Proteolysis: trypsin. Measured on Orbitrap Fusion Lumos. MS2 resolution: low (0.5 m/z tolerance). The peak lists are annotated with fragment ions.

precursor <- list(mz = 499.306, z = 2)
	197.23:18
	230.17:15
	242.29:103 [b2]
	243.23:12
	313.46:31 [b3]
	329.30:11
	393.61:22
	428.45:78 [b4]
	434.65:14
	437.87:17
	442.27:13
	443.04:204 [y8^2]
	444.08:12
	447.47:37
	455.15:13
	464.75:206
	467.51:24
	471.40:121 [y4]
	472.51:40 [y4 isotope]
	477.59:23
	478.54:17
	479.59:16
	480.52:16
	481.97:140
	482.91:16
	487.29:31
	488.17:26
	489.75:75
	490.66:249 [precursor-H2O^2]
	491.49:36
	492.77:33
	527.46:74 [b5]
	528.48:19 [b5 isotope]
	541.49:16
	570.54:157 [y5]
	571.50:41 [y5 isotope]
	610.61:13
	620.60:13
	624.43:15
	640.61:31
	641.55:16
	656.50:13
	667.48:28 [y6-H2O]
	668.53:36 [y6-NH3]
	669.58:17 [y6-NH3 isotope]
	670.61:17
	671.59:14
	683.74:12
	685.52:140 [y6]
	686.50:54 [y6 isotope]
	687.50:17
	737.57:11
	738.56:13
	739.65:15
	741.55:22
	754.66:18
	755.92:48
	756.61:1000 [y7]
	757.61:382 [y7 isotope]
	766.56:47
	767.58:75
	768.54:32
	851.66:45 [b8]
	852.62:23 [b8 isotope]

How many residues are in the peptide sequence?
The peptide is 9 residues long.

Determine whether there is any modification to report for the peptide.
None.

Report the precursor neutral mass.
996.597 Da; that is (m/z − 1.00728) times 2.

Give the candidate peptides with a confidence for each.
1. LKADVPNLK [0.99]

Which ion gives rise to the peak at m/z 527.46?
m/z: 527.46 | Ion: b5 | Description: the first 5 residues (LKADV), charge 1+

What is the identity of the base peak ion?
m/z 756.61 is assigned as y7, that is, the last 7 residues (ADVPNLK), charge 1+.

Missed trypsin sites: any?
Uncut after K2; total 1.